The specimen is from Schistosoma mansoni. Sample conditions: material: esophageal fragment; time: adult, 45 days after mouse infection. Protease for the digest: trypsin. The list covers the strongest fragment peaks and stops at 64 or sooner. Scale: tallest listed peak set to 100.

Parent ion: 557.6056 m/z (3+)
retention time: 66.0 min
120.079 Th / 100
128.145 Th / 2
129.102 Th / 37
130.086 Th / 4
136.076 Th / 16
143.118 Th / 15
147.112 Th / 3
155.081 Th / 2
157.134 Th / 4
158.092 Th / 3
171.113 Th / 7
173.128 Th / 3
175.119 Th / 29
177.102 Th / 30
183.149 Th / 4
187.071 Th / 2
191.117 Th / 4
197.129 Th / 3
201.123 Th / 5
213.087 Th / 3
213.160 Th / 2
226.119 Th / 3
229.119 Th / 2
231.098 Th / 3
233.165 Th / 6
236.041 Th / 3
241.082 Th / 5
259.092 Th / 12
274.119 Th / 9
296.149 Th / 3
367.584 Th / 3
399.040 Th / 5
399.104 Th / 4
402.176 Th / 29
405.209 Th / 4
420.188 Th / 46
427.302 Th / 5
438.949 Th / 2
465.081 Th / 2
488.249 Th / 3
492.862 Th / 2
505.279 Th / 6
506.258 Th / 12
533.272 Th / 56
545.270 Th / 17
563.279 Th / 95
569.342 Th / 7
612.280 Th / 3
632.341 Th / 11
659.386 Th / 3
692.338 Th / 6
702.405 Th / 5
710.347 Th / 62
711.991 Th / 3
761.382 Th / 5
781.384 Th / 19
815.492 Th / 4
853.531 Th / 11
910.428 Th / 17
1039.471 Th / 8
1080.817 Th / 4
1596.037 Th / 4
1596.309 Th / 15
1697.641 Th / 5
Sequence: (+57.02)-FSQIVEEAFGTTER
Estimated confidence: more likely than not
Runners-up: none found
Fragment annotation: 175.12 (y1), 405.21 (y3), 506.26 (y4), 563.28 (y5), 710.35 (y6), 781.38 (y7), 910.43 (y8), 1039.47 (y9), 420.19 (b3), 533.27 (b4), 632.34 (b5), 761.38 (b6), 158.09 (y1-NH3), 488.25 (y4-H2O), 545.27 (y5-H2O), 692.34 (y6-H2O), 274.12 (b2-H2O), 402.18 (b3-H2O), 177.10 (a1), 505.28 (a4), 201.12 (internal-VE-CO), 213.09 (internal-TE-H2O), 213.16 (internal-IV), 229.12 (internal-VE), 231.10 (internal-TE), 241.08 (internal-EE-H2O), 259.09 (internal-EE), 120.08 (F immonium)